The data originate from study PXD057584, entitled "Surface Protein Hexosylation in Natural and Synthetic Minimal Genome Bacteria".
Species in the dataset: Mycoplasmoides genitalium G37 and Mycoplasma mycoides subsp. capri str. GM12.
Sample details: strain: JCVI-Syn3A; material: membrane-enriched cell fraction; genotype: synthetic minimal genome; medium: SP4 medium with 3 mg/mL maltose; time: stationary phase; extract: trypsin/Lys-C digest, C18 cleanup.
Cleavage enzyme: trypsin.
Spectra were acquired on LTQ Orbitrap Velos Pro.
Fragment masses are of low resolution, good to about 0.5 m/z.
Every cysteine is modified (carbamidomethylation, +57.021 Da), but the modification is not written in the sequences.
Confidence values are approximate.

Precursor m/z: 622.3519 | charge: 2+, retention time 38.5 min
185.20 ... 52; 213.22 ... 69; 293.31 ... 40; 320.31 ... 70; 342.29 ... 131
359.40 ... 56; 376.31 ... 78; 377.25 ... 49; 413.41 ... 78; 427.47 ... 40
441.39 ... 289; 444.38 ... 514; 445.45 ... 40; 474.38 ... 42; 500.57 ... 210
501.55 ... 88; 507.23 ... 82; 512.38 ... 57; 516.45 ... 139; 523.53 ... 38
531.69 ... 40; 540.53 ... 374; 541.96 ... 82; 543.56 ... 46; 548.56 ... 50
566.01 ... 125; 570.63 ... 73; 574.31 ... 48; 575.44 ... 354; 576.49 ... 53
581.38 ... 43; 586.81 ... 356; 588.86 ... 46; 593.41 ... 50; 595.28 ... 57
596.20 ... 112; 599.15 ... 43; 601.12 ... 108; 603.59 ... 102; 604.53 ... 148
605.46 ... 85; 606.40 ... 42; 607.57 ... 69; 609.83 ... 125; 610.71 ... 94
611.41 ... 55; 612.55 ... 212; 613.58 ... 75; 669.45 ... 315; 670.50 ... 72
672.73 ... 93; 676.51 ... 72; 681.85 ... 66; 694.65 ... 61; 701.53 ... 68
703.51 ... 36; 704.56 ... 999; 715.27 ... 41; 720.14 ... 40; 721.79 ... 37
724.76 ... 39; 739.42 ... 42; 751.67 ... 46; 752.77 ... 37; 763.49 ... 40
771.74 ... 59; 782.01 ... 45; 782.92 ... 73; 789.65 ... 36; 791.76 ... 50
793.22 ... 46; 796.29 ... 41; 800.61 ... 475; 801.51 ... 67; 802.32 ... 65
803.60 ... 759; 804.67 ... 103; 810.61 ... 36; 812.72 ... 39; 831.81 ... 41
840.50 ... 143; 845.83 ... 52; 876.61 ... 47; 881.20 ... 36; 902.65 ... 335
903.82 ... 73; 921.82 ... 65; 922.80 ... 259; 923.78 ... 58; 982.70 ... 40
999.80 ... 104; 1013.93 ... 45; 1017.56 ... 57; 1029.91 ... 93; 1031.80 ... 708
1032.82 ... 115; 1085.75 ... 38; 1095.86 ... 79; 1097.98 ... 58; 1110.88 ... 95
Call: IVEVVEMPSLK, probability 85% or LVEVVEMPSLK, probability 10%
The sequence fits with Ile and with Leu.
Modifications: none
Molecular formula: C56H98N12O17S
Error: -0.1 ppm
Share of listed intensity explained: 53%
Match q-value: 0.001
Peptide ends: one end was not made by the enzyme
Stretches of unproven order: P8-K11
Fragment ions (best match): 704.56 y6, 803.60 y7, 1031.80 y9, 444.38 y4, 800.61 b7, 540.53 b5, 575.44 y5, 902.65 y8, 669.45 b6, 441.39 b4, 516.45 y9++, 342.29 b3, 566.01 y10++, 1032.82 y9 13C, 804.67 y7 13C, 413.41 a4, 903.82 y8 13C, 670.50 b6 13C, 213.22 b2, 801.51 b7 13C, 576.49 y5 13C, 185.20 a2, 445.45 y4 13C